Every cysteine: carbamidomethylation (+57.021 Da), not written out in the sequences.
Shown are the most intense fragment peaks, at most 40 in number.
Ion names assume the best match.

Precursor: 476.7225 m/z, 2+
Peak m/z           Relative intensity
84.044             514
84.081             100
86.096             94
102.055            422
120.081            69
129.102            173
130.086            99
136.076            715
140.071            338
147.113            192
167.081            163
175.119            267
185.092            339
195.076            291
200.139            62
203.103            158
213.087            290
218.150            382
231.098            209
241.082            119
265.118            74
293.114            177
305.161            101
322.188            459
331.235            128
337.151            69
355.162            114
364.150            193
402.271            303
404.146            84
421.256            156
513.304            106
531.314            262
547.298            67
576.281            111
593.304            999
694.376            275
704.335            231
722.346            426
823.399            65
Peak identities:
y1 +R: 175.119
y2 +F: 322.188
y3 +V: 421.256
y5 +N(+0.98)G: 593.304
y6 +E: 722.346
y7 +T: 823.399
b2 +ET: 231.098
y2-NH3: 305.161
y5-NH3: 576.281
y6-H2O: 704.335
b2-H2O: 213.087
a1: 102.055
a2: 203.103
imm(E-H2O): 84.044
imm(F): 120.081
Putative peptide: ETEN(+0.98)GVFR [probable]
Elemental formula: C40H61N11O16 | Bonds covered: 6 of 7 | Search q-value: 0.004 | Source protein: DUF21 domain-containing protein (KIW84_020221, A0A9D4Y6S5) | Residues: 206-213 | Measured neutral mass: 951.430 Da

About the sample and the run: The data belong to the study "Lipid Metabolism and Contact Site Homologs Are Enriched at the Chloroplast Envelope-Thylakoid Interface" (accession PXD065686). Taxon: Lathyrus oleraceus. Experimental condition: material: chloroplast membrane fraction; extract: sucrose gradient membrane fraction, in-gel tryptic digest. Digestion was done with trypsin. Data were collected on Orbitrap Eclipse.